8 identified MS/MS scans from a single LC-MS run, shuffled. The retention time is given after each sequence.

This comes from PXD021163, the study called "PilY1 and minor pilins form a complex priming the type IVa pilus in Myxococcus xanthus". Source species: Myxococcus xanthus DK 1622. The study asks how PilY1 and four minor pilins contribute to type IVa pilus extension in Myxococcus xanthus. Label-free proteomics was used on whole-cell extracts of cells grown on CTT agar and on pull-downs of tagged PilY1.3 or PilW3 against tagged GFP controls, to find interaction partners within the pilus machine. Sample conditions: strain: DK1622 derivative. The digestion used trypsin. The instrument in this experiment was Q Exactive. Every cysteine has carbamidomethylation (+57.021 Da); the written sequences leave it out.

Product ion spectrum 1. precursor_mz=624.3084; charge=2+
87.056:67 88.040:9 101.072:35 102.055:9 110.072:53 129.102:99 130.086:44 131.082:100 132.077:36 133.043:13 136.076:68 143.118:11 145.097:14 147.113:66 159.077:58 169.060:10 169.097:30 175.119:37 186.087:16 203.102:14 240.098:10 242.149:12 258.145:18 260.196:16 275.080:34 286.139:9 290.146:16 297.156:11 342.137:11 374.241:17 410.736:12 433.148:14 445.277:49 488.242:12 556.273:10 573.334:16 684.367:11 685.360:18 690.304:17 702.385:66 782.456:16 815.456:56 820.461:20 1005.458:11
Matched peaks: 147.11 (y1) | 260.20 (y2) | 374.24 (y3) | 445.28 (y4) | 573.33 (y5) | 702.39 (y6) | 815.46 (y7) | 488.24 (y8++) | 159.08 (b2) | 433.15 (b4) | 129.10 (y1-H2O) | 130.09 (y1-NH3) | 685.36 (y6-NH3) | 131.08 (a2) | 186.09 (internal-AN) | 275.08 (internal-NC) | 87.06 (immonium N) | 101.07 (immonium Q) | 133.04 (immonium C(cam))
Best match: SANCLQ(deam)QANIK
Reliability: high
Not ruled out: SANCLQQ(deam)ANIK, very low
Eluted at 24.9 min

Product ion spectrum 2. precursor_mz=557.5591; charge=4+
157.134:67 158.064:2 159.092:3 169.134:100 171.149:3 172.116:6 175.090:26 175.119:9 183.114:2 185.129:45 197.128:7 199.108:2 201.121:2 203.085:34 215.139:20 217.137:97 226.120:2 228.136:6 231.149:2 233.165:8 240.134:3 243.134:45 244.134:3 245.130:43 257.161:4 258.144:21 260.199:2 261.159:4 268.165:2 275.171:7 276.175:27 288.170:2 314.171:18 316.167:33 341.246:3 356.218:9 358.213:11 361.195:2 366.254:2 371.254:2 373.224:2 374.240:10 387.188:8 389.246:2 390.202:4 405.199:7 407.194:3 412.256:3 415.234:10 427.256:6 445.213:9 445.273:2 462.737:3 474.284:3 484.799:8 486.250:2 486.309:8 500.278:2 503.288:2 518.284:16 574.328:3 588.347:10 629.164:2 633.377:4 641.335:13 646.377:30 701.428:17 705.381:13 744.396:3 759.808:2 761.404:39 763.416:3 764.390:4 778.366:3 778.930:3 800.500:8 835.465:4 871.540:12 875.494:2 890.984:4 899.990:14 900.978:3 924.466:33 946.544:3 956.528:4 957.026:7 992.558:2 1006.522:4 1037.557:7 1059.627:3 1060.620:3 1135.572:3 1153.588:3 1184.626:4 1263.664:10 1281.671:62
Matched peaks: 405.20 (y3) | 518.28 (y4) | 646.38 (y5) | 761.40 (y6) | 924.47 (y7) | 462.74 (y7++) | 1037.56 (y8) | 1184.63 (y9) | 1281.67 (y10) | 641.34 (y10++) | 705.38 (y11++) | 778.93 (y12++) | 835.47 (y13++) | 899.99 (y14++) | 956.53 (y15++) | 245.13 (b2) | 316.17 (b3) | 946.54 (b8) | 258.14 (y2-H2O) | 387.19 (y3-H2O) | 500.28 (y4-H2O) | 1263.66 (y10-H2O) | 890.98 (y14-H2O++) | 217.14 (a2) | 288.17 (a3) | 157.13 (internal-AL-CO) | 175.09 (internal-MA-CO) | 185.13 (internal-AL) | 203.09 (internal-MA) | 215.14 (internal-LE-CO) | 233.17 (internal-LF-CO) | 243.13 (internal-LE) | 261.16 (internal-LF) | 314.17 (internal-ALE) | 356.22 (internal-LEL) | 358.21 (internal-PFI) | 373.22 (internal-FKP) | 390.20 (internal-ELF) | 407.19 (internal-YN(deam)K) | 427.26 (internal-ALEL) | 445.21 (internal-MALE) | 486.31 (internal-LFKP) | 503.29 (internal-LELF) | 957.03 (y15++ M+1)
Best match: IMALELFKPFIYN(deam)KLEEK
Reliability: very high
Not ruled out: none close
Eluted at 98.0 min

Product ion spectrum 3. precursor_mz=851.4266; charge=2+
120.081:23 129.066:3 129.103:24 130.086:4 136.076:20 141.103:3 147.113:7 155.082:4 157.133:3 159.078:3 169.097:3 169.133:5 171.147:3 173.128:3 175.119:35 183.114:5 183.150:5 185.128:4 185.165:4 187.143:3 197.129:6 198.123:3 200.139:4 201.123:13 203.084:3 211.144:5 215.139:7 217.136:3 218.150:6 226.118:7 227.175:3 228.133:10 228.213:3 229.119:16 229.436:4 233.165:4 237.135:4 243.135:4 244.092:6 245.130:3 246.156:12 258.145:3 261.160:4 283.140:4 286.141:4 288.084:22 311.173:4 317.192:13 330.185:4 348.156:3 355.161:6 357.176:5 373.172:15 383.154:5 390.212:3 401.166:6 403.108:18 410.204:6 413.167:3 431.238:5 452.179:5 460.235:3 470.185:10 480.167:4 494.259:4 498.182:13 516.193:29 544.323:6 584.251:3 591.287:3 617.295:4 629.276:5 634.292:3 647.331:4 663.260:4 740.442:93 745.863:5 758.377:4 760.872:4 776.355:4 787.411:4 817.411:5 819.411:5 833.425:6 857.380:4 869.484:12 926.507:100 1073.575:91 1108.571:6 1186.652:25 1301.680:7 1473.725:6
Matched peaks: 175.12 (y1) | 246.16 (y2) | 317.19 (y3) | 544.32 (y5) | 740.44 (y7) | 869.48 (y8) | 926.51 (y9) | 1073.58 (y10) | 1186.65 (y11) | 1301.68 (y12) | 1473.73 (y14) | 229.12 (b2) | 286.14 (b3) | 401.17 (b4) | 516.19 (b5) | 629.28 (b6) | 776.36 (b7) | 383.15 (b4-H2O) | 498.18 (b5-H2O) | 201.12 (a2) | 258.15 (a3) | 373.17 (a4) | 157.13 (internal-IA-CO) | 169.13 (internal-PV-CO) | 185.13 (internal-IA) | 197.13 (internal-PV) | 200.14 (internal-NI-CO) | 228.13 (internal-NI) | 233.17 (internal-IF-CO) | 261.16 (internal-IF) | 288.08 (internal-DGN(deam)) | 311.17 (internal-PVN) | 403.11 (internal-DGN(deam)D) | 120.08 (immonium F)
Best match: LDGN(deam)DIFGEPVNIAAR
Reliability: very high
Not ruled out: none close
Eluted at 73.4 min

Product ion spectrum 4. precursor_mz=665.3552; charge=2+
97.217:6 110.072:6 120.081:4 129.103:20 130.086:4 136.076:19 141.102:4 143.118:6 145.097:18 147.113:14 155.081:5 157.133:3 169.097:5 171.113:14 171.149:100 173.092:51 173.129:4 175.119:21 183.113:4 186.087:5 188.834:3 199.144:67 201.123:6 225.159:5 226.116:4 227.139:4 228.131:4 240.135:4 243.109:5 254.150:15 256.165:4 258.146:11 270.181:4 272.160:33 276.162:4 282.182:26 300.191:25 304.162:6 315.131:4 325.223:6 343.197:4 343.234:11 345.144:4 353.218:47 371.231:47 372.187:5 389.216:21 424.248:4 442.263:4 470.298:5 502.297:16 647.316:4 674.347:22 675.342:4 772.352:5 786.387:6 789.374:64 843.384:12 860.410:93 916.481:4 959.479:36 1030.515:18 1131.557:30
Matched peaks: 147.11 (y1) | 389.22 (y3) | 502.30 (y4) | 674.35 (y6) | 789.37 (y7) | 860.41 (y8) | 959.48 (y9) | 1030.52 (y10) | 1131.56 (y11) | 199.14 (b2) | 300.19 (b3) | 371.23 (b4) | 470.30 (b5) | 129.10 (y1-H2O) | 130.09 (y1-NH3) | 258.15 (y2-NH3) | 372.19 (y3-NH3) | 772.35 (y7-NH3) | 843.38 (y8-NH3) | 282.18 (b3-H2O) | 353.22 (b4-H2O) | 171.15 (a2) | 343.23 (a4) | 143.12 (internal-AV-CO) | 145.10 (internal-TA-CO) | 155.08 (internal-TA-H2O) | 171.11 (internal-AV) | 173.09 (internal-TA) | 173.13 (internal-VT-CO) | 183.11 (internal-VT-H2O) | 201.12 (internal-VT) | 243.11 (internal-NQ) | 254.15 (internal-VTA-H2O) | 272.16 (internal-VTA) | 343.20 (internal-TAVA)
Best match: VVTAVAN(deam)GDLNQK
Reliability: high
Not ruled out: none close
Eluted at 26.0 min

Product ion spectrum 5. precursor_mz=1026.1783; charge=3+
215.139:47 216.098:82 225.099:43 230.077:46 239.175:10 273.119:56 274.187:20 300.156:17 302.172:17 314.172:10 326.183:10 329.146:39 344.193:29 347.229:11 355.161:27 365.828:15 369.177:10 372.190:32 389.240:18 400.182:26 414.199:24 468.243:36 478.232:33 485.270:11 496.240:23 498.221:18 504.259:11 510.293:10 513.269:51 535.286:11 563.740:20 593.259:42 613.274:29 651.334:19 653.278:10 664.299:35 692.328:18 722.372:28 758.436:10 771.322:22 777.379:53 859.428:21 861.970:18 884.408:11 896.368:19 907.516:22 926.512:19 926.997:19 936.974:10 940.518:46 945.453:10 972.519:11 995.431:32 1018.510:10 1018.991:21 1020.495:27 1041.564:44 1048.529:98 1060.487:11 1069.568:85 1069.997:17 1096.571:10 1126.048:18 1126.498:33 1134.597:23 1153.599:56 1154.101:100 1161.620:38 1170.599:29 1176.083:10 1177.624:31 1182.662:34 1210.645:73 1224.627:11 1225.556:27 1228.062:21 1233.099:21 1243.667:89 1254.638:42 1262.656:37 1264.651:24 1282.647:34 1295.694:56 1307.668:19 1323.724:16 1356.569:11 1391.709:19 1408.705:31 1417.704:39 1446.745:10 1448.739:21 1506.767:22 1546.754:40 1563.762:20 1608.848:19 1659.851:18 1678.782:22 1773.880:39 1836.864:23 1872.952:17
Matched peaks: 389.24 (y3) | 504.26 (y4) | 651.33 (y5) | 722.37 (y6) | 859.43 (y7) | 972.52 (y8) | 1069.57 (y9) | 535.29 (y9++) | 1254.64 (y11) | 1546.75 (y13) | 1773.88 (y15) | 1872.95 (y16) | 936.97 (y16++) | 1018.51 (y17++) | 1126.05 (y19++) | 1233.10 (y21++) | 1282.65 (y22++) | 300.16 (b3) | 414.20 (b4) | 513.27 (b5) | 1417.70 (b13) | 1659.85 (b15) | 496.24 (b5-NH3) | 485.27 (a5) | 1020.50 (p-NH3+++) | 314.17 (internal-VVD) | 329.15 (internal-N(deam)NV) | 478.23 (internal-VTNY)
Best match: AIN(deam)NVVDVTNYVNLEYGQPLHAFDLEK
Reliability: high
Not ruled out: none close
Eluted at 102.0 min

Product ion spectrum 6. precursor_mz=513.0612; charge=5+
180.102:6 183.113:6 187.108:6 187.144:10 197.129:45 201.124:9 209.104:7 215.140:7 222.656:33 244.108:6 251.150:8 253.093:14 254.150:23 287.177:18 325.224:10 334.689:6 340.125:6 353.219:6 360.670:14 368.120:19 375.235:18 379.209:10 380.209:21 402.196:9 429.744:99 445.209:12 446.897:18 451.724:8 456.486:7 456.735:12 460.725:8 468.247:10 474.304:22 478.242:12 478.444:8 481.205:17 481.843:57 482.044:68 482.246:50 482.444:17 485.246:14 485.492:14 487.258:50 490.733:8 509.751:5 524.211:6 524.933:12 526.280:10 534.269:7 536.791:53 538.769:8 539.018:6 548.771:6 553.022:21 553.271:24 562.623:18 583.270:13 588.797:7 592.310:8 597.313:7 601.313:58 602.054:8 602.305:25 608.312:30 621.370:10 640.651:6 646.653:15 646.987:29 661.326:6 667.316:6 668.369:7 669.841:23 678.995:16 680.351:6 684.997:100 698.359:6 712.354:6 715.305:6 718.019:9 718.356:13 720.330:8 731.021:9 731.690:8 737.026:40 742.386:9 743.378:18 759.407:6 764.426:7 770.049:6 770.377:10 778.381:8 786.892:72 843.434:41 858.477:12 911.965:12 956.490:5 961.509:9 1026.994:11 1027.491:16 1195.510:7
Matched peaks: 222.66 (y3++) | 287.18 (y4++) | 759.41 (y6) | 380.21 (y6++) | 858.48 (y7) | 429.74 (y7++) | 487.26 (y8++) | 536.79 (y9++) | 601.31 (y10++) | 669.84 (y11++) | 446.90 (y11+++) | 743.38 (y12++) | 786.89 (y13++) | 524.93 (y13+++) | 843.43 (y14++) | 562.62 (y14+++) | 911.97 (y15++) | 608.31 (y15+++) | 646.65 (y16+++) | 1026.99 (y17++) | 685.00 (y17+++) | 718.02 (y18+++) | 737.03 (y19+++) | 770.05 (y20+++) | 481.84 (y21^5) | 254.15 (b3) | 353.22 (b4) | 538.77 (b11++) | 742.39 (y6-NH3) | 592.31 (y10-H2O++) | 661.33 (y11-NH3++) | 778.38 (y13-NH3++) | 325.22 (a4) | 183.11 (internal-LS-H2O) | 197.13 (internal-VP) | 201.12 (internal-LS) | 251.15 (internal-HL) | 253.09 (internal-DH) | 368.12 (internal-N(deam)DH) | 468.25 (internal-PVGVN(deam)) | 481.21 (internal-N(deam)DHL) | 583.27 (internal-PVGVN(deam)D) | 482.04 (y21^5 M+1) | 482.25 (y21^5 M+2) | 482.44 (y21^5 M+3) | 646.99 (y16+++ M+1) | 718.36 (y18+++ M+1) | 770.38 (y20+++ M+1) | 1027.49 (y17++ M+1)
Best match: GVPVGVN(deam)DHLSFHEVDVGEELRR
Reliability: high
Not ruled out: none close
Eluted at 63.5 min

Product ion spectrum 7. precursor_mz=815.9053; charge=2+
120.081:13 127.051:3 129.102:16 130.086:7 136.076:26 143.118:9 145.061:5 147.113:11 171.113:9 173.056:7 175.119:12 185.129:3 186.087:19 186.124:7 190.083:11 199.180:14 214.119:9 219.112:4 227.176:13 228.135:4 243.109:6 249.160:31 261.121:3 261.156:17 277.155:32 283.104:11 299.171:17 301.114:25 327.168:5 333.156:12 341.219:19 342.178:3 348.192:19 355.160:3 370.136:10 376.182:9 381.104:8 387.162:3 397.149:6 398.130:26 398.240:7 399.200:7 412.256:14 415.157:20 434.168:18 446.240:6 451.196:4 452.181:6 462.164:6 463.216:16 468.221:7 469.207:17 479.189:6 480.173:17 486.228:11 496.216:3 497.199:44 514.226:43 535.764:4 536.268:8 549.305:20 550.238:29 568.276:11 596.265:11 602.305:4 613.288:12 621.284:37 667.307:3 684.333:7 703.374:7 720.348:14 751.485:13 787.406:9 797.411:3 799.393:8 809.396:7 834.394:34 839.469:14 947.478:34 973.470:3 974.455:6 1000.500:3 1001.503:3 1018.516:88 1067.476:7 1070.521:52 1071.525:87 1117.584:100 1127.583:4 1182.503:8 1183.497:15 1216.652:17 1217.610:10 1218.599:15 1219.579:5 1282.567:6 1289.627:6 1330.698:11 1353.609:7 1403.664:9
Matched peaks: 147.11 (y1) | 261.16 (y3) | 376.18 (y4) | 463.22 (y5) | 621.28 (y7) | 720.35 (y8) | 834.39 (y9) | 947.48 (y10) | 1018.52 (y11) | 1117.58 (y12) | 1216.65 (y13) | 1330.70 (y14) | 173.06 (b2) | 301.11 (b3) | 415.16 (b4) | 514.23 (b5) | 613.29 (b6) | 684.33 (b7) | 797.41 (b8) | 129.10 (y1-H2O) | 130.09 (y1-NH3) | 186.12 (y2-H2O) | 1000.50 (y11-H2O) | 283.10 (b3-H2O) | 397.15 (b4-H2O) | 398.13 (b4-NH3) | 496.22 (b5-H2O) | 497.20 (b5-NH3) | 596.27 (b6-NH3) | 667.31 (b7-NH3) | 145.06 (a2) | 387.16 (a4) | 486.23 (a5) | 143.12 (internal-VA-CO) | 171.11 (internal-VA) | 185.13 (internal-AL) | 186.09 (internal-GQ) | 214.12 (internal-NV) | 228.14 (internal-LN) | 243.11 (internal-QN) | 299.17 (internal-ALN) | 342.18 (internal-QNV) | 398.24 (internal-VALN) | 399.20 (internal-GQNV) | 1001.50 (y11-H2O M+1)
Best match: N(deam)GQNVVALNVASSDGGK
Reliability: high
Not ruled out: none close
Eluted at 45.8 min

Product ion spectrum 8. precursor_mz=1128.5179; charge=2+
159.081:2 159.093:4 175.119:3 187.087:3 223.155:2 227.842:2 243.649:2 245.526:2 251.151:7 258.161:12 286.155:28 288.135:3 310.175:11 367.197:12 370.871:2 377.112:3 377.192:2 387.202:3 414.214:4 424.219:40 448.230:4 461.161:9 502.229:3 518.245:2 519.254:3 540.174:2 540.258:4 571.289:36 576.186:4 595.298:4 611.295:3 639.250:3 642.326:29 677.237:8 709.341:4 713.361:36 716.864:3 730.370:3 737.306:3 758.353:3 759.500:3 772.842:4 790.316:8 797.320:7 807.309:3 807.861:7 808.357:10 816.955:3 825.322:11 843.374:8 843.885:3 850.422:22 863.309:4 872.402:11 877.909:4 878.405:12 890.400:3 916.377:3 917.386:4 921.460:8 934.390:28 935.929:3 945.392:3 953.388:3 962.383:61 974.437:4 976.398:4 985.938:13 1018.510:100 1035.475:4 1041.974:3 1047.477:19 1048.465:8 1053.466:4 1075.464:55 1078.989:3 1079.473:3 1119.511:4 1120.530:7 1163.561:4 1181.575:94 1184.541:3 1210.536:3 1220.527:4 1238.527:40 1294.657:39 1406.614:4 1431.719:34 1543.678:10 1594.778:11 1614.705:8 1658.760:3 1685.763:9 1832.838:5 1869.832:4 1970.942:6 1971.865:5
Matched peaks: 310.18 (y2) | 367.20 (y3) | 424.22 (y4) | 571.29 (y5) | 642.33 (y6) | 713.36 (y7) | 850.42 (y8) | 921.46 (y9) | 1018.51 (y10) | 1181.58 (y11) | 1294.66 (y12) | 1431.72 (y13) | 1594.78 (y14) | 877.91 (y15++) | 1869.83 (y16) | 985.94 (y17++) | 1078.99 (y18++) | 286.16 (b2) | 387.20 (b3) | 502.23 (b4) | 825.32 (b6) | 962.38 (b7) | 1075.46 (b8) | 1238.53 (b9) | 1406.61 (b11) | 1543.68 (b12) | 1614.71 (b13) | 807.86 (b13++) | 1685.76 (b14) | 843.37 (b14++) | 1832.84 (b15) | 807.31 (b6-H2O) | 1220.53 (b9-H2O) | 258.16 (a2) | 934.39 (a7) | 1047.48 (a8) | 1210.54 (a9) | 1119.51 (p-H2O++) | 223.16 (internal-HI-CO) | 251.15 (internal-HI) | 288.14 (internal-WT) | 377.11 (internal-TN(deam)C) | 377.19 (internal-PAHA) | 414.21 (internal-YHI) | 448.23 (internal-PAHAA) | 461.16 (internal-CYH) | 540.17 (internal-TN(deam)CY) | 576.19 (internal-N(deam)CYH) | 595.30 (internal-PAHAAF) | 159.09 (immonium W) | 808.36 (b13++ M+1)
Best match: VWTN(deam)CYHIYPAHAAFGGYK
Reliability: very high
Not ruled out: none close
Eluted at 59.3 min